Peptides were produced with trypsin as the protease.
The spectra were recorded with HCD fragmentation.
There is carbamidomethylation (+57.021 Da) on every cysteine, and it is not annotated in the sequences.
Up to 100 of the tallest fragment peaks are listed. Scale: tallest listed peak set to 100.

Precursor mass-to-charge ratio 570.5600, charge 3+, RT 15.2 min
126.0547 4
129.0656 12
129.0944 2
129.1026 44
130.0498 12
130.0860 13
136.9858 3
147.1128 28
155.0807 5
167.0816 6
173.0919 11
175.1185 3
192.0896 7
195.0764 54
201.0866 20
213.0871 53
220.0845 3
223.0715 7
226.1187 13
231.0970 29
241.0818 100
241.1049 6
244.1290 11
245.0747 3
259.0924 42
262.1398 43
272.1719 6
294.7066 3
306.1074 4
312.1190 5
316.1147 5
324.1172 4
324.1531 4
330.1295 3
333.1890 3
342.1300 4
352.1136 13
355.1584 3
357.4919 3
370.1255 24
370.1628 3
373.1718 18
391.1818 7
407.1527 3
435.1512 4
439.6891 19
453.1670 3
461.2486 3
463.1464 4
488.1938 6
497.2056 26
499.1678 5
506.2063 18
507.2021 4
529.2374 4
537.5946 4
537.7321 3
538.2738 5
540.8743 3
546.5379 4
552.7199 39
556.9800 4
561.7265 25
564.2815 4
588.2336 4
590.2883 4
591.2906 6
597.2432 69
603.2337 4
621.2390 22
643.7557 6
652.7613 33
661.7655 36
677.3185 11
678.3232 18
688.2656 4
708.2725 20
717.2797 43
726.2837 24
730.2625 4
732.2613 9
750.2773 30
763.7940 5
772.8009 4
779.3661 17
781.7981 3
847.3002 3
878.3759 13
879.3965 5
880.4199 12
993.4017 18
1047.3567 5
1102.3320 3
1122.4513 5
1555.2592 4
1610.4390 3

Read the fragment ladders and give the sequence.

For precursor m/z 570.5600 and charge 3+: neutral mass 1708.658 Da.

Start at 19.018 (water plus a proton) and follow the y series from the C-terminus:
y1 147.1128: +128.0950 = K
y2 262.1398: +115.0270 = D
y3 391.1818: +129.0420 = E
y4 506.2063: +115.0245 = D
y5 621.2390: +115.0327 = D
y6 750.2773: +129.0383 = E
y7 878.3759: +128.0986 = K
y8 993.4017: +115.0258 = D
y9 1122.4513: +129.0496 = E
How far from the last y ion to MH+? 587.21 = an unassigned stretch

So far the sequence reads {587.21}EDKEDDEDK, with masses in place of the unread parts.

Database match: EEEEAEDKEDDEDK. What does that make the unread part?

EEEEA weighs 587.207, for the gap of 587.21.
The peptide's calculated mass is 1708.644 Da.

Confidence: 90%
Interpreted peaks:
129.10 y(1)-H2O
130.09 y(1)-NH3
147.11 y(1)
173.09 int. EA-CO
201.09 int. EA
231.10 a(2)
241.08 b(2)-H2O
244.13 y(2)-H2O
245.07 int. ED
259.09 b(2)
262.14 y(2)
312.12 int. EEA-H2O
316.11 int. AED
330.13 int. EEA
370.13 b(3)-H2O
373.17 y(3)-H2O
391.18 y(3)
439.69 y(7)++
488.19 y(4)-H2O
497.21 y(8)++
499.17 b(4)-H2O
506.21 y(4)
552.72 y(9)-H2O++
561.73 y(9)++
588.23 y(10)-H2O++
597.24 y(10)++
603.23 y(5)-H2O
621.24 y(5)
652.76 y(11)-H2O++
661.77 y(11)++
717.28 y(12)-H2O++
726.28 y(12)++
732.26 y(6)-H2O
750.28 y(6)
781.80 y(13)-H2O++
878.38 y(7)
993.40 y(8)
1122.45 y(9)